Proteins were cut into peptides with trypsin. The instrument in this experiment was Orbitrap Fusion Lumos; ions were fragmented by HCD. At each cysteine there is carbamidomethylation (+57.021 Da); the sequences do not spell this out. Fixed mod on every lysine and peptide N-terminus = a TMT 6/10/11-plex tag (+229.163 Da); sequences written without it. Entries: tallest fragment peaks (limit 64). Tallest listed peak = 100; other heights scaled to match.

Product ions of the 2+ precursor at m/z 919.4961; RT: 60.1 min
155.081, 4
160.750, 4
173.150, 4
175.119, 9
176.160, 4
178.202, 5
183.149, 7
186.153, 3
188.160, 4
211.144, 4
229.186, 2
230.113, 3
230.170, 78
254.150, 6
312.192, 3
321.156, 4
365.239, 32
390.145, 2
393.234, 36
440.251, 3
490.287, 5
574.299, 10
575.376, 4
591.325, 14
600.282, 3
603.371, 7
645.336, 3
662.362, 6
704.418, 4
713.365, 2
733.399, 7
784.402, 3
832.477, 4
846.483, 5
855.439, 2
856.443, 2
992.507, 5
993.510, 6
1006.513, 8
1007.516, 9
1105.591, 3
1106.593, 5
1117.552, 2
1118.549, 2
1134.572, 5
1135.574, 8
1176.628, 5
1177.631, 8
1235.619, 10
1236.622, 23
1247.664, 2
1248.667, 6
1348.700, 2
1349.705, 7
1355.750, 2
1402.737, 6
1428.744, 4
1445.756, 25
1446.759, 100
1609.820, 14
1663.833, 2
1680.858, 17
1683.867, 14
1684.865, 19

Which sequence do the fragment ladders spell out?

The neutral mass is 1836.978 Da for the 2+ precursor at m/z 919.4961.

y-ion ladder, read starting at the C-terminus, from H2O plus a proton (19.018):
y1 175.119: +156.101 = R
y 591.325: +416.206 = a gap of unknown composition
y 662.362: +71.037 = A
y 733.399: +71.037 = A
y 846.483: +113.084 = L/I
y 1006.513: +160.030 = C(+57.02)
y 1134.572: +128.059 = Q
y 1235.619: +101.047 = T
y 1348.700: +113.081 = L/I
y 1445.756: +97.056 = P
What is left from the last y ion to MH+: 392.23 = Y with the terminal +229.16

The b series goes from the N-terminus, and its starting value is a proton (1.007):
b1 393.234: +392.227 = Y with the terminal +229.16
b2 490.287: +97.053 = P
b3 603.371: +113.084 = L/I
b4 704.418: +101.047 = T
b5 832.477: +128.059 = Q
b6 992.507: +160.030 = C(+57.02)
b7 1105.591: +113.084 = L/I
b8 1176.628: +71.037 = A
b9 1247.664: +71.036 = A

What the steps support is YPLTQCLAA[416.206]R; they leave the rest open. Leu and Ile weigh the same, so both are written L.

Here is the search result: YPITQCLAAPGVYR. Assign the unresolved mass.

416.206: PGVY, 416.206 by calculation
Calculated mass 1836.976 Da; observed 1836.978 Da.

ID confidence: secure
Assigned peaks: 175.119 is y1, 230.170 is tag ion, 254.150 is int PGV, 312.192 is int PIT, 321.156 is y2-NH3, 365.239 is a1, 390.145 is int TQC, 393.234 is b1, 440.251 is int PITQ, 490.287 is b2, 574.299 is y5-NH3, 575.376 is a3, 591.325 is y5, 600.282 is int PITQC, 603.371 is b3, 645.336 is y6-NH3, 662.362 is y6, 704.418 is b4, 713.365 is int PITQCL, 733.399 is y7, 832.477 is b5, 846.483 is y8, 992.507 is b6, 993.510 is b6 M+1, 1006.513 is y9, 1007.516 is y9 M+1, 1105.591 is b7, 1117.552 is y10-NH3, 1118.549 is y10-NH3 M+1, 1134.572 is y10, 1176.628 is b8, 1235.619 is y11, 1247.664 is b9, 1348.700 is y12, 1445.756 is y13